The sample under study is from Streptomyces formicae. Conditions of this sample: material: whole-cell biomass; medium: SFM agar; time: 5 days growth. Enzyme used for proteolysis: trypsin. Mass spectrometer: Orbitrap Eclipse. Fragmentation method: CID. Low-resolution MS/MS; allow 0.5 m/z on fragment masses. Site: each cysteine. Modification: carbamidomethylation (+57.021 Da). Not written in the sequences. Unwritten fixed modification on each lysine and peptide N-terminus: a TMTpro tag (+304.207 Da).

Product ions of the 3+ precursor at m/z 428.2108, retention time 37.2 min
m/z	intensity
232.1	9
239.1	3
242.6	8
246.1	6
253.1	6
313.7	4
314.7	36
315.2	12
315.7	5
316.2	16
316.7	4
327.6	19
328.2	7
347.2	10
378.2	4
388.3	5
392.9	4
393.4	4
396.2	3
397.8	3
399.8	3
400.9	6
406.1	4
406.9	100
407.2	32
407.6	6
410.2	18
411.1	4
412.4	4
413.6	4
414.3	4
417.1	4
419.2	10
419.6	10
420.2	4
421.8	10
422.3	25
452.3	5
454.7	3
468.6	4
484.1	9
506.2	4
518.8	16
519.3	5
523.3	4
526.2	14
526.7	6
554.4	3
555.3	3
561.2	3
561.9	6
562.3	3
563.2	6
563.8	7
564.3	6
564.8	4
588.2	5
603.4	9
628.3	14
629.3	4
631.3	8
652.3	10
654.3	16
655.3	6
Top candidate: M[+15.9949]AEFHDGR - 99%
Elemental formula: C48[13C]7H84N14[15N]2O17S | Calculated monoisotopic mass: 1281.6097 Da | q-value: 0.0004 | From protein: Flagellar hook-length control protein FliK (KY5_7610, A0A291QM47) | Residues: 133-140 | Organism: Streptomyces formicae | Residues the ladder does not order: G7-R8
Explained peaks: y2 232.1, y3 347.2, y4 484.1, y4++ 242.6, y5 631.3, y5++ 316.2, b1 452.3, b2 523.3, b3 652.3, b6++ 526.2, y7-H2O++ 407.2, precursor-H2O+++ 422.3